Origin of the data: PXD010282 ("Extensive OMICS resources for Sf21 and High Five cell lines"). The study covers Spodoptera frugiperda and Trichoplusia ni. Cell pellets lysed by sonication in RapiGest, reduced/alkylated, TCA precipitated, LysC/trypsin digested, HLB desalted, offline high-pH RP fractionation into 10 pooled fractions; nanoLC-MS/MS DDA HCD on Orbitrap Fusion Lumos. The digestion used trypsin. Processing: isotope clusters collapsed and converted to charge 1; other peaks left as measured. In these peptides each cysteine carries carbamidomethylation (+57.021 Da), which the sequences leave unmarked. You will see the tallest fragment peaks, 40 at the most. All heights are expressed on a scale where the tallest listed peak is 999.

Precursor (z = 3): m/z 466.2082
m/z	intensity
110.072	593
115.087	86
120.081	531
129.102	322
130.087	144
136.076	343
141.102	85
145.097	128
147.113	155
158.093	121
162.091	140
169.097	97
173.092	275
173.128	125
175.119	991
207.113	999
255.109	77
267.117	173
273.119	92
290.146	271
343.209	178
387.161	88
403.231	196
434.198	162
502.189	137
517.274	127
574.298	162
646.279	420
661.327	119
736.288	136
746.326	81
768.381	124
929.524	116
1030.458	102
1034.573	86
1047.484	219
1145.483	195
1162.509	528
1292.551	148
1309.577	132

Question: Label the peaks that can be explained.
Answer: 207.113 is a2, 175.119 is y1, 120.081 is immonium F, 1162.509 is y10, 290.146 is y2, 1047.484 is y9, 403.231 is y3, 1145.483 is y10-NH3, 574.298 is y5, 1292.551 is y11-NH3, 502.189 is int. DRDN[Deamidated], 736.288 is b6, 1309.577 is y11, 517.274 is y4, 158.093 is y1-NH3, 661.327 is y6, 1030.458 is y9-NH3, 273.119 is y2-NH3, 387.161 is int. DRD

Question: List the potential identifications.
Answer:
1. SFDRDN[Deamidated]SGNIDR (confidence 0.95)

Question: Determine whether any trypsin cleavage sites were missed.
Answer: Missed sites: 1, after R4.

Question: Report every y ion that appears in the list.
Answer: y1, y2, y3, y4, y5, y6, y9, y10 and y11.

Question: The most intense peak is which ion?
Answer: m/z 207.113 is a2: the first 2 residues (SF), charge 1+, minus CO.